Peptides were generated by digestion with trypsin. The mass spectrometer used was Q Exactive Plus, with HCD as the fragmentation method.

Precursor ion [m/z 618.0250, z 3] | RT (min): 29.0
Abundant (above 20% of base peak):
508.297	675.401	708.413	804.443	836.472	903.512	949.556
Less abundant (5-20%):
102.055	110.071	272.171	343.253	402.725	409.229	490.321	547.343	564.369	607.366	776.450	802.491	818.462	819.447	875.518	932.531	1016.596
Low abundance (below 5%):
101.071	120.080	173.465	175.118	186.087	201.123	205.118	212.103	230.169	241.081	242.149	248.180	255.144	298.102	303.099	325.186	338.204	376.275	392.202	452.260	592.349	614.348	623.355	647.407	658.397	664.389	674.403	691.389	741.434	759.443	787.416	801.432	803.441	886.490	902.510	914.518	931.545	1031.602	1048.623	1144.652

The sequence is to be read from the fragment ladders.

Precursor neutral mass is 1851.053 Da (m/z 618.0250, charge state 3+).

Here is the y series, read from the C-terminus and starting from water plus a proton (19.018):
y1 175.118: +156.100 = R
y2 272.171: +97.053 = P
y3 409.229: +137.058 = H
y4 508.297: +99.068 = V
y5 607.366: +99.069 = V
y6 708.413: +101.047 = T
y7 836.472: +128.059 = Q
y8 949.556: +113.084 = L/I
y9 1048.623: +99.067 = V
Between the last y ion and the whole peptide (MH+): 803.44 = an unassigned stretch

b series | from N-terminus | start H+ (1.007):
b1 343.253: +342.246 = L/I with the terminal +229.16
b2 490.321: +147.068 = F
b3 547.343: +57.022 = G
b4 675.401: +128.058 = Q
b5 804.443: +129.042 = E
b6 903.512: +99.069 = V
b7 1016.596: +113.084 = L/I
b8 1144.652: +128.056 = Q

Answer: the peptide is [TMT6plex]-LFGQEVLQTVVHPR, with calculated mass 1851.057 Da. Note that the steps do not separate L from I.

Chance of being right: 99%
Ions assigned: [(175.118, "y1"), (272.171, "y2"), (409.229, "y3"), (205.118, "y3++"), (508.297, "y4"), (607.366, "y5"), (708.413, "y6"), (836.472, "y7"), (949.556, "y8"), (1048.623, "y9"), (343.253, "b1"), (490.321, "b2"), (547.343, "b3"), (675.401, "b4"), (804.443, "b5"), (903.512, "b6"), (1016.596, "b7"), (1144.652, "b8"), (255.144, "y2-NH3"), (392.202, "y3-NH3"), (691.389, "y6-NH3"), (818.462, "y7-H2O"), (819.447, "y7-NH3"), (931.545, "y8-H2O"), (932.531, "y8-NH3"), (1031.602, "y9-NH3"), (787.416, "b5-NH3"), (886.490, "b6-NH3"), (647.407, "a4"), (776.450, "a5"), (875.518, "a6"), (186.087, "int. GQ"), (201.123, "int. TV"), (242.149, "int. LQ"), (101.071, "immonium Q"), (102.055, "immonium E"), (110.071, "immonium H"), (120.080, "immonium F"), (230.169, "intact tag")]